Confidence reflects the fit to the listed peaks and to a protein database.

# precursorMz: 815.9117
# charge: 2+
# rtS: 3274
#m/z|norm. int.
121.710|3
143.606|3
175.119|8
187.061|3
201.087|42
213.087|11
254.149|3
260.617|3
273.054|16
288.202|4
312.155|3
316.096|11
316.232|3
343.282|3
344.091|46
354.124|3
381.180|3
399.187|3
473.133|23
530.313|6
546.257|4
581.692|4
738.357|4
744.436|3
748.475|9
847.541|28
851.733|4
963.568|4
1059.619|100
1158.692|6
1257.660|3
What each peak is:
* 175.119 = y1 +R
* 288.202 = y2 +L
* 748.475 = y6
* 847.541 = y7 +V
* 1059.619 = y9 +PD
* 530.313 = y9^2
* 1158.692 = y10 +V
* 273.054 = b2 +C(+39.99)E
* 344.091 = b3 +A
* 473.133 = b4 +E
* 316.096 = a3
* 201.087 = internal EA
* 213.087 = internal PD
* 312.155 = internal VPD
* 399.187 = internal PDVS
* 546.257 = internal PDVSF
Candidate peptides:
1. C(+39.99)EAEVPDVSFLLLR (leaning)

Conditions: The digestion used trypsin. What were the spectra measured on? Q Exactive.